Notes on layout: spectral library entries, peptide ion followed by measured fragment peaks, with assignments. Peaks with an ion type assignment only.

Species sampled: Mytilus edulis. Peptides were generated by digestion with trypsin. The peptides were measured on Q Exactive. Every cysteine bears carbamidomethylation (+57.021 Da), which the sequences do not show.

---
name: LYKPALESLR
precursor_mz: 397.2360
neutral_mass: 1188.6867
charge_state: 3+
masses: [84.045, 84.081, 86.097, 102.055, 136.075, 141.102, 158.092, 169.097, 173.129, 175.118, 201.122, 249.159, 282.180, 288.202, 292.164, 375.234, 393.228, 411.222, 486.264, 504.275, 545.344, 573.335, 617.360, 688.396, 767.443, 785.449]
heights: [12.3, 50.7, 100.0, 9.2, 64.6, 6.0, 6.8, 9.3, 4.6, 21.8, 3.4, 7.2, 4.3, 4.9, 3.8, 18.2, 10.7, 3.1, 5.7, 23.6, 3.6, 3.3, 13.1, 12.1, 5.7, 64.3]
ann: ["imm(E-H2O)", "imm(K-NH3)", "imm(L/I)", "imm(E)", "imm(Y)", "internal-PA-CO", "y1-NH3", "internal-PA", "internal-SL-CO", "y1", "internal-SL", "a2", "internal-PAL", "y2", "internal-YK", "y3", "y7 2+", "internal-PALE", "y4-H2O", "y4", "a5", "b5", "y5", "y6", "y7-H2O", "y7"]
Match probability: 99%

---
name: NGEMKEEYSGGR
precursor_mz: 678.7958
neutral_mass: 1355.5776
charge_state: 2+
masses: [102.055, 104.053, 136.076, 144.077, 155.045, 158.092, 172.071, 175.118, 260.144, 283.103, 284.087, 289.163, 301.113, 376.194, 454.711, 463.221, 528.738, 539.254, 621.774, 650.291, 668.297, 669.794, 670.279, 672.269, 689.289, 779.333, 797.340, 925.434, 1056.474, 1185.527]
heights: [17.8, 8.5, 9.4, 3.5, 4.1, 4.5, 41.8, 20.9, 10.8, 2.4, 17.3, 8.7, 55.8, 14.0, 2.3, 13.7, 15.5, 31.9, 14.9, 9.9, 47.6, 3.7, 30.2, 3.6, 3.5, 11.6, 100.0, 59.0, 44.2, 4.3]
ann: ["imm(E)", "imm(M)", "imm(Y)", "a2", "b2-NH3", "y1-NH3", "b2", "y1", "internal-MK", "b3-H2O", "b3-NH3", "y3", "b3", "y4", "y8-NH3 2+", "y8 2+", "y9 2+", "y5", "y11 2+", "y6-H2O", "y6", "precursor-H2O 2+", "precursor-NH3 2+", "b6-NH3", "b6", "y7-H2O", "y7", "y8", "y9", "y10"]
Match probability: 99%

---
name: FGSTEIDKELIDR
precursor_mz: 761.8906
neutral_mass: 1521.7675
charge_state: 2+
masses: [120.081, 175.119, 177.102, 205.097, 213.085, 231.096, 290.147, 292.129, 375.162, 393.175, 501.283, 504.209, 516.312, 522.213, 565.800, 616.325, 645.354, 659.843, 679.344, 688.354, 753.381, 773.451, 888.478, 1001.560, 1130.606, 1231.630, 1318.676]
heights: [79.2, 80.8, 8.3, 46.9, 8.2, 6.8, 6.6, 9.9, 10.3, 7.2, 7.2, 7.1, 36.4, 7.2, 9.6, 25.6, 36.3, 34.0, 7.9, 27.9, 7.6, 83.4, 100.0, 80.5, 47.0, 12.5, 11.4]
ann: ["imm(F)", "y1", "a2", "b2", "internal-TE-H2O", "internal-TE", "y2", "b3", "b4-H2O", "b4", "y8 2+", "b5-H2O", "y4", "b5", "y9 2+", "y10 2+", "y5", "y11 2+", "y12-H2O 2+", "y12 2+", "precursor-NH3 2+", "y6", "y7", "y8", "y9", "y10", "y11"]
Match probability: 99%

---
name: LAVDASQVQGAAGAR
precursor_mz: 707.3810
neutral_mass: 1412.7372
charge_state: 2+
masses: [101.071, 157.133, 158.092, 175.118, 185.128, 187.070, 215.102, 216.096, 286.139, 303.179, 357.176, 374.217, 399.220, 502.271, 613.304, 630.331, 729.396, 840.426, 857.454, 927.459, 944.482, 1015.527, 1130.550, 1229.612]
heights: [15.2, 33.0, 13.6, 46.7, 81.2, 10.6, 10.6, 9.2, 37.5, 9.1, 12.3, 7.6, 10.9, 51.5, 11.5, 98.8, 90.0, 13.0, 32.9, 7.9, 100.0, 60.3, 95.8, 29.3]
ann: ["imm(Q)", "a2", "y1-NH3", "y1", "b2", "internal-DA", "internal-VD", "internal-SQ", "internal-AVD", "y3", "internal-AVDA", "y4", "b4", "y6", "y7-NH3", "y7", "y8", "y9-NH3", "y9", "y10-NH3", "y10", "y11", "y12", "y13"]
Match probability: 90%

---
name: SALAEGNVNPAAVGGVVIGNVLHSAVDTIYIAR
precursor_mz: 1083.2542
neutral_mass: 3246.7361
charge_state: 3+
masses: [240.133, 246.155, 271.139, 272.160, 301.113, 339.201, 343.196, 354.177, 453.247, 472.235, 522.302, 626.276, 643.299, 724.360, 725.346, 736.433, 742.372, 814.936, 851.453, 856.415, 871.481, 950.529, 1021.567, 1027.575, 1028.075, 1077.106, 1077.607, 1108.596, 1112.613, 1113.124, 1188.166, 1196.670, 1245.659, 1358.733, 1457.806, 1458.818, 1571.857, 1628.871, 1741.959, 1841.022, 1842.029, 1997.111, 2054.147, 2153.208, 2224.229]
heights: [20.2, 10.0, 11.1, 47.9, 10.4, 10.8, 22.4, 28.8, 20.4, 12.4, 19.1, 22.6, 15.3, 11.3, 20.0, 73.3, 40.7, 11.2, 24.4, 12.6, 17.8, 19.4, 33.6, 34.0, 59.8, 15.3, 26.9, 68.1, 15.6, 27.9, 11.0, 100.0, 80.5, 57.0, 13.5, 14.0, 17.8, 91.3, 58.6, 32.2, 45.6, 12.8, 45.4, 18.0, 10.3]
ann: ["internal-PAA", "y2", "internal-GNV", "b3", "internal-EGN", "internal-PAAV", "b4", "internal-NPAA", "internal-PAAVGG", "b5", "y4", "b7-NH3", "b7", "b8-H2O", "b8-NH3", "y6", "b8", "y15 2+", "y7", "b9", "y16 2+", "y8", "y9", "y20 2+", "y20 2+ isotope", "y21 2+", "y21 2+ isotope", "y10", "y22 2+", "y22 2+ isotope", "y24-NH3 2+", "y24 2+", "y11", "y12", "y13", "y13 isotope", "y14", "y15", "y16", "y17", "y17 isotope", "y19", "y20", "y21", "y22"]
Match probability: 99%